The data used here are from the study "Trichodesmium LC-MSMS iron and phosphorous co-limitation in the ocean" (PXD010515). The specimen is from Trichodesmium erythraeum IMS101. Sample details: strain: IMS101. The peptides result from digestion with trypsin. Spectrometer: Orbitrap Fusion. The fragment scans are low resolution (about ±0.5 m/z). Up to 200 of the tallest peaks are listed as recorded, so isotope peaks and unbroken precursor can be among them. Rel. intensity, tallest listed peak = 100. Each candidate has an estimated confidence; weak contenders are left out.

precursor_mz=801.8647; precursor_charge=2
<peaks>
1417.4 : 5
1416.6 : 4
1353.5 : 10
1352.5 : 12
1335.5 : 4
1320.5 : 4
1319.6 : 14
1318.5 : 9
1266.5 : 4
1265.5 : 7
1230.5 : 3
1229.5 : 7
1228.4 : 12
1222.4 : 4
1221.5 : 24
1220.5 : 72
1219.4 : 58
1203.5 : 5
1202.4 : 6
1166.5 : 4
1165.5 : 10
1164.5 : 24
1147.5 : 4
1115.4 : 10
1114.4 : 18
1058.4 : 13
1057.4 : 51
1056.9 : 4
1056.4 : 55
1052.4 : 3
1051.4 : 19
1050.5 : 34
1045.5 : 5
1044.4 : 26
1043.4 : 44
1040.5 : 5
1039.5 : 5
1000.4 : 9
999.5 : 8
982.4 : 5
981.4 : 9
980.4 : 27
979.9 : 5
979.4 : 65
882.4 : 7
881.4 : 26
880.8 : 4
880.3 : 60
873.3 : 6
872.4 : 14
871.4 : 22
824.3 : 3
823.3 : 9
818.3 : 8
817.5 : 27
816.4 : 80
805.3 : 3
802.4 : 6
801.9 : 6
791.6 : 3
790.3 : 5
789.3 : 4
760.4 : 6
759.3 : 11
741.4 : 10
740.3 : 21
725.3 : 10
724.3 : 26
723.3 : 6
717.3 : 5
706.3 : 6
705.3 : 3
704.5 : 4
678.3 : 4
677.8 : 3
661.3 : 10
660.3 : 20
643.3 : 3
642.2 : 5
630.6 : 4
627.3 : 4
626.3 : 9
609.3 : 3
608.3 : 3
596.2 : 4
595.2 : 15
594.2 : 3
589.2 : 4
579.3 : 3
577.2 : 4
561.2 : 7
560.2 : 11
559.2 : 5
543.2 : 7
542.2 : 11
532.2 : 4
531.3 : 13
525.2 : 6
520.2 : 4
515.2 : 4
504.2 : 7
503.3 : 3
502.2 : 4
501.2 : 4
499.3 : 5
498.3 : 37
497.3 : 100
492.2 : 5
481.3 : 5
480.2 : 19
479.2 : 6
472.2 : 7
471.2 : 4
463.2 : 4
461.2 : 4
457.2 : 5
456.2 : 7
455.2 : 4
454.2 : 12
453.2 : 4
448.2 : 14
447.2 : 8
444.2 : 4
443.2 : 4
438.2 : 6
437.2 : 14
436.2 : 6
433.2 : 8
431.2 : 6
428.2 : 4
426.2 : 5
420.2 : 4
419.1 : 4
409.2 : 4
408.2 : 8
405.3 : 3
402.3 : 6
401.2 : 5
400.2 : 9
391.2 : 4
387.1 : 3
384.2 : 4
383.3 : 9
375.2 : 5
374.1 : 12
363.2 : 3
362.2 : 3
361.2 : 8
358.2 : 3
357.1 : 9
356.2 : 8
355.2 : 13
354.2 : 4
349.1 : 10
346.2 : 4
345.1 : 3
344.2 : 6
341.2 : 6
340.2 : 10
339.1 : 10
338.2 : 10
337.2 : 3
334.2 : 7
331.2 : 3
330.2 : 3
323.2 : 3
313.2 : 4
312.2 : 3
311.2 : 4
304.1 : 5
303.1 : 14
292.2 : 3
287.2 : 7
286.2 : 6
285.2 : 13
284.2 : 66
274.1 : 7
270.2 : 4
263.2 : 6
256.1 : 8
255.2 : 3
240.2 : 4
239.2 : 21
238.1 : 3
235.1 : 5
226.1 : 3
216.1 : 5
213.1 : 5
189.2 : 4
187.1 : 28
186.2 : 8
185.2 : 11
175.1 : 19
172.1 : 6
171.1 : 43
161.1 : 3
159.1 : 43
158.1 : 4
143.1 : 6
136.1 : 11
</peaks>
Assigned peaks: 136.1 is immonium Y | 175.1 is y1 | 187.1 is b2 | 256.1 is b3-H2O | 274.1 is b3 | 357.1 is b4-H2O | 361.2 is y2 | 448.2 is y3 | 461.2 is a5 | 471.2 is b5-H2O | 472.2 is b5-NH3 | 542.2 is b6-H2O | 560.2 is b6 | 595.2 is y4 | 596.2 is y4 iso1 | 723.3 is b7 | 724.3 is y5 | 725.3 is y5 iso1 | 823.3 is y6 | 824.3 is y6 iso1 | 880.3 is y7 | 1043.4 is y8 | 1044.4 is y8 iso1 | 1114.4 is y9 | 1115.4 is y9 iso1 | 1228.4 is y10 | 1229.5 is y10 iso1 | 1416.6 is y12
Potential peptides:
- SVSTNAYGVEM[Oxidation]SWR (firm)
PTMs: oxidation on M11
Chemical formula: C68H103N19O24S
Protein's organism: Trichodesmium erythraeum
Observed mass: 1601.715 Da
Residues the ladder does not order: S1-V2